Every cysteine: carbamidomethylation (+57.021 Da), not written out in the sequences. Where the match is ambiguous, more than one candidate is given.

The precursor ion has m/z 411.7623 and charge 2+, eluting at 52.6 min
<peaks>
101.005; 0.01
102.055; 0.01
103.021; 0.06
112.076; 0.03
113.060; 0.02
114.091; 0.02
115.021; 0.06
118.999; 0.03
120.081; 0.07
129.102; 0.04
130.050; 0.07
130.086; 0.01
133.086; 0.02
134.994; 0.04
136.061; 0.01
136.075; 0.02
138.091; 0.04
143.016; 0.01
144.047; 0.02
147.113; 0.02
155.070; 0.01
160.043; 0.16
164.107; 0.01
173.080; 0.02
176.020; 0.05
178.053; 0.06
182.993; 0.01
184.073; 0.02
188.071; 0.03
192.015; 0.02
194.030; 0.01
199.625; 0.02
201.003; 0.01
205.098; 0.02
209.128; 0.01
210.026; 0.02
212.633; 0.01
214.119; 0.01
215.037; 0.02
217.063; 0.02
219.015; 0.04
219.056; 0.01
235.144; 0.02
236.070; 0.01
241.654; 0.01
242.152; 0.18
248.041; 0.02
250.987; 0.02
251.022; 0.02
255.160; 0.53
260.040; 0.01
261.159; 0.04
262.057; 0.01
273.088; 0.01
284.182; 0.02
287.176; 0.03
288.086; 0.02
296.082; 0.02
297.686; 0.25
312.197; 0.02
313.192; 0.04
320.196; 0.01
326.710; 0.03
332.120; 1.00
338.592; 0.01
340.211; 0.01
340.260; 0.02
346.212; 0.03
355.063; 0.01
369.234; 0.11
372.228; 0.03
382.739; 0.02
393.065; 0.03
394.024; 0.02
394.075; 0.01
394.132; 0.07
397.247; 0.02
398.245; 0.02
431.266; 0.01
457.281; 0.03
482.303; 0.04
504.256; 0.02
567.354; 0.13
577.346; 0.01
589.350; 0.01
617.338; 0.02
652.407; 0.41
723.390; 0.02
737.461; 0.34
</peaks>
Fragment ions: y1 147.113; y4 482.303; y4^2 241.654; b2 242.152; b5 577.346; y1-H2O 129.102; y1-NH3 130.086
Possible identities:
1. QLVHVVK	80%
2. other	20%

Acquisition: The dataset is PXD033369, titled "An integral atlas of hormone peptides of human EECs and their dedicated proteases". Organism of origin: Homo sapiens. Conditions of this sample: genotype: PCSK1 and PCSK2 double knockout. Enzyme used for proteolysis: trypsin. Instrument: Orbitrap Exploris 480.